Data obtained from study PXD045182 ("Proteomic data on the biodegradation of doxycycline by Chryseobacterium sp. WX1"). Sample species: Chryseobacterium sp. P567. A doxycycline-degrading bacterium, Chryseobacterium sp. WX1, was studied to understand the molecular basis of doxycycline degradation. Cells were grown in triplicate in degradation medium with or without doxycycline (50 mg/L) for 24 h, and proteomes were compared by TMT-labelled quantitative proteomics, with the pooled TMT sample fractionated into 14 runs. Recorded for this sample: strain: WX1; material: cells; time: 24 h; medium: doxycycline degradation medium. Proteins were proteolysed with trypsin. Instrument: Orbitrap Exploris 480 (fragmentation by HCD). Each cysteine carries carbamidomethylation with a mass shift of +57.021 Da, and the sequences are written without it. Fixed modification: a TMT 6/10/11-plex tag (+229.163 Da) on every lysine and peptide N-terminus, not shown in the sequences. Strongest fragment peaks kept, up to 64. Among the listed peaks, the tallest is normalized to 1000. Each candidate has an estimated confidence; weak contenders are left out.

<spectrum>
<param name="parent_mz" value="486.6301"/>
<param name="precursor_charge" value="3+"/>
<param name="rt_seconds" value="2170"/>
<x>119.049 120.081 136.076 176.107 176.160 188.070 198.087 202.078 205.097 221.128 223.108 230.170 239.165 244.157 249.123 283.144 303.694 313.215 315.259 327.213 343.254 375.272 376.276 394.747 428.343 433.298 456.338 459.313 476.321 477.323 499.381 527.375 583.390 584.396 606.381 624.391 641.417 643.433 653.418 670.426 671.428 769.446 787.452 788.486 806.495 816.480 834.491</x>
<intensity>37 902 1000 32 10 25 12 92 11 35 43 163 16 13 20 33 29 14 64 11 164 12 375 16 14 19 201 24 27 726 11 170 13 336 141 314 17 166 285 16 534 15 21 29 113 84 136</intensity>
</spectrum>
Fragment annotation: y1 +K at 376.28, y2 +T at 477.32, y2++ at 239.17, y3 +F at 624.39, y4 +Y at 787.45, b1 +I at 343.25, b2 +L at 456.34, b3 +A at 527.38, b4 +G at 584.40, b5 +S at 671.43, b6 +Y at 834.49, y2-H2O at 459.31, y3-H2O at 606.38, y3-H2O++ at 303.69, y4-H2O at 769.45, b5-H2O at 653.42, b6-H2O at 816.48, a1 at 315.26, a2 at 428.34, a3 at 499.38, a5 at 643.43, a6 at 806.50, int. FT-CO at 221.13, int. FT at 249.12, imm F at 120.08, imm Y at 136.08, whole tag at 230.17
Call: ILAGSYFTK
Estimated probability: 99%
Lower-ranked matches: none in contention
Mods: only the fixed ones
Chemical formula: C64[13C]8H114N12[15N]2O17
Intensity explained: 93%
Cleavages seen: 8 of 8
Neutral mass: 1456.868 Da